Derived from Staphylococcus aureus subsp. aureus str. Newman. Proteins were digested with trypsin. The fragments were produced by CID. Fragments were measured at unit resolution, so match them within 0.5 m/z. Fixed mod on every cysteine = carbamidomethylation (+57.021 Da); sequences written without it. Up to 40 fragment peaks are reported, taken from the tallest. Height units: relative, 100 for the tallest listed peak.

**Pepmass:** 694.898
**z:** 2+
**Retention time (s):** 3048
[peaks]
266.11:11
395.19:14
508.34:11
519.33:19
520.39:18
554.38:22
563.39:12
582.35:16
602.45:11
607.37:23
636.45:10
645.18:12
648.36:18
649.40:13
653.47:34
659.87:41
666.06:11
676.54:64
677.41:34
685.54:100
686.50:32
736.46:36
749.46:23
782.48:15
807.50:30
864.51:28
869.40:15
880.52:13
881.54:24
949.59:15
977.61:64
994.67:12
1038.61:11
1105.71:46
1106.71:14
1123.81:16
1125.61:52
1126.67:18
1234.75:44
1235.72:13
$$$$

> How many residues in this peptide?
It contains 12 residues.

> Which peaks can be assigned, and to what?
b2+ or y2-H2O+: 266.11
b3+: 395.19
b4+: 508.34
y5+: 582.35
b5+: 607.37
y11-H2O++ or y6-NH3+: 636.45
y6+: 653.47
p-H2O++: 685.54
b6+: 736.46
y7+: 782.48
b7+: 807.50
b8+: 864.51
y8+: 881.54
a9+: 949.59
b9+: 977.61
y9+: 994.67
b10+: 1105.71
b10+ isotope: 1106.71
y10+: 1123.81
b11+: 1234.75
b11+ isotope: 1235.72

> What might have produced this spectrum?
VR[Label:13C(6)15N(4)]EIVEAGLQEK[Label:13C(6)15N(2)]
Match confidence: 0.99
Lower-ranked matches: none found